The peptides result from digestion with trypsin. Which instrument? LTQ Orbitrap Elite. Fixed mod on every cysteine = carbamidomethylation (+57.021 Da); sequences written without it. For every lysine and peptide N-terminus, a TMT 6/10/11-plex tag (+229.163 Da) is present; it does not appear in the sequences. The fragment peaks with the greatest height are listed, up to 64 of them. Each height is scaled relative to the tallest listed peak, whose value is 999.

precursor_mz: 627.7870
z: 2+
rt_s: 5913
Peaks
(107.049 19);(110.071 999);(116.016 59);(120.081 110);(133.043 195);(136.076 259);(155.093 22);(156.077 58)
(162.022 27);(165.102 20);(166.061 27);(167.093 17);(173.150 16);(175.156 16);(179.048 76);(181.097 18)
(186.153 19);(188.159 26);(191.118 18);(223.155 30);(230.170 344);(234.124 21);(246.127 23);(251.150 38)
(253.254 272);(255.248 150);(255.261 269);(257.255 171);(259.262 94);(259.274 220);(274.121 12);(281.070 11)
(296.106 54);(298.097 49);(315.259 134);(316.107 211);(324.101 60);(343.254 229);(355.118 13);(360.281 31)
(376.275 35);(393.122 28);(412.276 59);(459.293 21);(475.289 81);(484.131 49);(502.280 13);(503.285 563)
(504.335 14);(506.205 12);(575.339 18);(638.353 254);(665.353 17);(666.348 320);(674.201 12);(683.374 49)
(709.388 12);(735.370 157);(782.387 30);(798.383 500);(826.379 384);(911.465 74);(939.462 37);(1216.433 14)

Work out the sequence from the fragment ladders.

Charge 2+ and m/z 627.7870 put the neutral mass of the precursor at 1253.559 Da.

The b-ion series, read from the N-terminus, with a start of 1.007 (one proton):
b1 343.254: +342.247 = L/I with the terminal +229.16
b2 503.285: +160.031 = C(+57.02)
b3 666.348: +163.063 = Y
b4 826.379: +160.031 = C(+57.02)
b5 939.462: +113.083 = L/I
Subtracting water and the last b ion from MH+: 297.09 = a gap that fits C(+57.02) + H (order open)

Putting the steps together: LCYCL[297.09 Da]. This is not a full sequence. Leu and Ile weigh the same, so both are written L.

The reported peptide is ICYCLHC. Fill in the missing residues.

The gap of 297.09 is HC(+57.02), calculated 297.090.
The whole peptide comes to 1253.556 Da, against 1253.559 measured.

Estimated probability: 98%
Marked peaks: 110.07 (imm. H), 133.04 (imm. C(cam)), 136.08 (imm. Y), 179.05 (y1), 223.16 (int LH-28), 230.17 (tag ion), 246.13 (int CL-28), 251.15 (int LH), 274.12 (int CL), 296.11 (int CY-28), 298.10 (y2-18), 315.26 (a1), 316.11 (y2), 324.10 (int CY), 343.25 (b1), 475.29 (a2), 484.13 (int CYC), 503.29 (b2), 638.35 (a3), 666.35 (b3), 798.38 (a4), 826.38 (b4), 911.47 (a5), 939.46 (b5)